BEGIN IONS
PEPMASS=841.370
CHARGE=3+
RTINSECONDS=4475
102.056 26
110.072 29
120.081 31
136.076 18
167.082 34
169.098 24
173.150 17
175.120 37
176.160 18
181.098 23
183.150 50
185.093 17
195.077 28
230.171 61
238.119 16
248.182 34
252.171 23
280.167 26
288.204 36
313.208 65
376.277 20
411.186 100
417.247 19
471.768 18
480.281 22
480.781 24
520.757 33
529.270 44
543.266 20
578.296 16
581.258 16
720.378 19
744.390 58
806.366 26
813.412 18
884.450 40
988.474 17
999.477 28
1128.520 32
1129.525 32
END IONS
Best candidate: [+229.1629]-T[+79.9663]PPSNLS[+79.9663]PIEDAS[+79.9663]PTEELR 0.98
Molecular formula: C95[13C]4H164N24[15N]O45P3; Theoretical neutral mass: 2521.0631 Da; Matched intensity: 44%; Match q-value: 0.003; Neutral mass: 2521.088 Da; Stretches of unproven order: P2-N5, L6-S13, P14-E16
Peaks accounted for: 102.056 (Imm-E), 175.120 (y1), 230.171 (cleaved tag), 288.204 (y2), 411.186 (b1), 417.247 (y3), 744.390 (y6), 806.366 (b5), 813.412 (y7-H3PO4), 884.450 (y8-H3PO4), 988.474 (b7-H3PO4), 999.477 (y9-H3PO4), 1128.520 (y10-H3PO4), 1129.525 (y10-H3PO4 M+1)

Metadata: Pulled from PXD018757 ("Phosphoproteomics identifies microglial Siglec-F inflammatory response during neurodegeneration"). The sample under study is from Mus musculus. Digest: trypsin. Peptide fragmentation: HCD.